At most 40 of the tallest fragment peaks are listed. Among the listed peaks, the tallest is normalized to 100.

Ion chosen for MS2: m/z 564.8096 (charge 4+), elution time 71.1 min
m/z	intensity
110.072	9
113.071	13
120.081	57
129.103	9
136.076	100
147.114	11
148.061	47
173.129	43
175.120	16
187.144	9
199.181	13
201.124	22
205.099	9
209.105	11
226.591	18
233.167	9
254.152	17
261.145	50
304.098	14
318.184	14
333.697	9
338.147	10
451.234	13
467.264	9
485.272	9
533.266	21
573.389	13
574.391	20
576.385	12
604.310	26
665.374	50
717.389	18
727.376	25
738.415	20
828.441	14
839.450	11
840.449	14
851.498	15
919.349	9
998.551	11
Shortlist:
* AHELLYLGTLFGLYPGLHNK (fairly high)
PTMs: none; Chemical formula: C108H162N26O27; Explained intensity: 42%; Bond coverage: 9 of 19; Stretches of unproven order: A1-H2, L5-Y6, G8-F11, G12-L13, P15-N19
Matched peaks: 136.08: imm Y; 120.08: imm F; 665.37: y6+; 727.38: b6+; 318.18: internal-LFG; 840.45: b7+; 828.44: y7+; 451.23: b4+; 998.55: y9+; 147.11: y1+; 209.11: b2+; 338.15: b3+; 110.07: imm H; 129.10: y1-H2O+

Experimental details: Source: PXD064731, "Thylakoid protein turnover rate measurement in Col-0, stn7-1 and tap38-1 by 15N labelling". Organism of origin: Arabidopsis thaliana. Experimental condition: strain: Col-0; genotype: wild type; treatment: 15N metabolic labelling. Proteins were subjected to digestion with trypsin. Run on Orbitrap Exploris 240, fragmented with HCD.